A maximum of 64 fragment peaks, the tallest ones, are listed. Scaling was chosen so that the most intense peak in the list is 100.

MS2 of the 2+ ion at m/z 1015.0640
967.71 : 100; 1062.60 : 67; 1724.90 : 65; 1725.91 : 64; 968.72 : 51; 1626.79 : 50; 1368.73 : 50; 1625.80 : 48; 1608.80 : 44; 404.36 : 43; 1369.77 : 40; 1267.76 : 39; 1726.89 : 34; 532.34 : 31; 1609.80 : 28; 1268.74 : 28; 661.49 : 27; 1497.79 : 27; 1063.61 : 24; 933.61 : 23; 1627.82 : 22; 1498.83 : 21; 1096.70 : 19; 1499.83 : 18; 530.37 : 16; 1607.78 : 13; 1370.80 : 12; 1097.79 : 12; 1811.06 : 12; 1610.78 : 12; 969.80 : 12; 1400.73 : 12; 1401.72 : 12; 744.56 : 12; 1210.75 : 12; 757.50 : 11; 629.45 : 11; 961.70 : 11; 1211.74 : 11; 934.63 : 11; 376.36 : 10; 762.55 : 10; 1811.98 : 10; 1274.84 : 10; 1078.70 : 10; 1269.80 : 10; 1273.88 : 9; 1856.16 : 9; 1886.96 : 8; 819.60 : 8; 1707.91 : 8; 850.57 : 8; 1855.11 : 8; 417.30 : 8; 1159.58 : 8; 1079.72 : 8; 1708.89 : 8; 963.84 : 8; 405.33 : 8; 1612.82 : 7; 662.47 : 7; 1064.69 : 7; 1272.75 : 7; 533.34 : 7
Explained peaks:
- a1, 376.36
- b1, 404.36
- b1 isotope, 405.33
- y3, 417.30
- y4, 530.37
- b2, 532.34
- b2 isotope, 533.34
- y5, 629.45
- b3, 661.49
- b3 isotope, 662.47
- b4-H2O, 744.56
- y6, 757.50
- b4, 762.55
- b5, 819.60
- b6, 933.61
- b6 isotope, 934.63
- y8, 967.71
- y8 isotope, 968.72
- b7, 1062.60
- b7 isotope, 1063.61
- y9-H2O, 1078.70
- y9, 1096.70
- y9 isotope, 1097.79
- b8, 1159.58
- y10, 1210.75
- y10 isotope, 1211.74
- y11, 1267.76
- y11 isotope, 1268.74
- b9, 1272.75
- y12, 1368.73
- y12 isotope, 1369.77
- b10, 1400.73
- b10 isotope, 1401.72
- y13, 1497.79
- y13 isotope, 1498.83
- b12, 1612.82
- y14, 1625.80
- y14 isotope, 1626.79
- b13-H2O, 1707.91
- b14, 1855.11
- b14 isotope, 1856.16
Leading candidate: (+304.21)-VQETGNEPLQVLIER (near certain)
Molecular formula: C81[13C]7H149N24[15N]O29
Monoisotopic mass: 2028.1158 Da
Precursor mass error: -1.2 ppm
Share of listed intensity explained: 68%
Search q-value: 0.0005
Protein: A-kinase anchoring protein 9 (Akap9, A0A0G2K548)
Residues: 1140-1154
Observed mass: 2028.113 Da
Order not fixed by the main ion series: I13-E14

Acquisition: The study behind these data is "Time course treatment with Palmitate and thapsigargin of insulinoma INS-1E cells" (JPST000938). Sample: Rattus rattus. Rat INS-1E insulinoma cells were treated with palmitate or thapsigargin over a time course (0, 4, 16, 24 h) in biological duplicate, each set labelled with iTRAQ 8-plex. The study maps the beta-cell proteome response to lipotoxicity and ER stress. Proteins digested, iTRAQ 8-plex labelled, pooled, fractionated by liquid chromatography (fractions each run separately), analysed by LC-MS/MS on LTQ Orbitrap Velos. Sample conditions: material: INS-1E insulinoma cells; strain: INS-1E. Digestion was done with trypsin. Spectra were acquired by CID fragmentation; the instrument was LTQ Orbitrap Velos. Low-resolution MS/MS; allow 0.5 m/z on fragment masses.